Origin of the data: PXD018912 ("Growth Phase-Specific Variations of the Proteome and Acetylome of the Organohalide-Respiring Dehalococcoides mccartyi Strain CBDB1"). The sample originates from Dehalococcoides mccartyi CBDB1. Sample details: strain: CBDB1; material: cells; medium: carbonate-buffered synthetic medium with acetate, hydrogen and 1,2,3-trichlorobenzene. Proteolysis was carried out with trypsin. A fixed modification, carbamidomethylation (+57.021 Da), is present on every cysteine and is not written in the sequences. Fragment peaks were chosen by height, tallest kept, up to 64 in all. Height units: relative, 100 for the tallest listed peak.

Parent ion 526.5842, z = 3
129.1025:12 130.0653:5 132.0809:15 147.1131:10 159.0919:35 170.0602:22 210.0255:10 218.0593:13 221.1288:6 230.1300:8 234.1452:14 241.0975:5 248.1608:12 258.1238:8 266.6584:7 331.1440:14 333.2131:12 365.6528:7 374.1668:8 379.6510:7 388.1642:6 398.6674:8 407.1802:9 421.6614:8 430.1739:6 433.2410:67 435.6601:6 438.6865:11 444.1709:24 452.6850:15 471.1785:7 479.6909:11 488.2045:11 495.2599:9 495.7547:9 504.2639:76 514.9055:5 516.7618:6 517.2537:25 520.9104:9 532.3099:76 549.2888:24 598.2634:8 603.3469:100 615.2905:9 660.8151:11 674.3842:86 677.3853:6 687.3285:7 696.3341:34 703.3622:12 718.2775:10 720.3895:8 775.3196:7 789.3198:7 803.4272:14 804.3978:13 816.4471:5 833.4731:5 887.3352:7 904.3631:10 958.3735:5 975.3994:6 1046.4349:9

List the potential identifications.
{"WAKDNCEAAVGQTK": "high"}

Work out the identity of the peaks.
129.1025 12 y1-H2O
130.0653 5 unknown
132.0809 15 unknown
147.1131 10 y1
159.0919 35 W immonium
170.0602 22 unknown
210.0255 10 unknown
218.0593 13 unknown
221.1288 6 unknown
230.1300 8 a2
234.1452 14 unknown
241.0975 5 unknown
248.1608 12 y2
258.1238 8 b2
266.6584 7 y5²⁺
331.1440 14 unknown
333.2131 12 unknown
365.6528 7 unknown
374.1668 8 unknown
379.6510 7 b6-NH3²⁺
388.1642 6 b6²⁺
398.6674 8 unknown
407.1802 9 unknown
421.6614 8 unknown
430.1739 6 unknown
433.2410 67 y4
435.6601 6 unknown
438.6865 11 unknown
444.1709 24 b7-NH3²⁺
452.6850 15 b7²⁺
471.1785 7 unknown
479.6909 11 b8-NH3²⁺
488.2045 11 b8²⁺
495.2599 9 unknown
495.7547 9 unknown
504.2639 76 unknown
514.9055 5 unknown
516.7618 6 unknown
517.2537 25 unknown
520.9104 9 prec-NH3³⁺
532.3099 76 y5
549.2888 24 unknown
598.2634 8 b5-NH3
603.3469 100 y6
615.2905 9 b5
660.8151 11 y12²⁺
674.3842 86 y7
677.3853 6 unknown
687.3285 7 y13-H2O²⁺
696.3341 34 y13²⁺
703.3622 12 unknown
718.2775 10 unknown
720.3895 8 unknown
775.3196 7 b6
789.3198 7 unknown
803.4272 14 y8
804.3978 13 unknown
816.4471 5 unknown
833.4731 5 unknown
887.3352 7 b7-NH3
904.3631 10 b7
958.3735 5 b8-NH3
975.3994 6 b8
1046.4349 9 b9

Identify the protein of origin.
Conserved domain protein (cbdbA1024, A0A916KMN4), residues 105 to 118.

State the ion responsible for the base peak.
The peak at m/z 603.3469 comes from y6, that is, the last 6 residues (AVGQTK), charge 1+.

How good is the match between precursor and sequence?
Expected m/z 526.5841; deviation +0.2 ppm.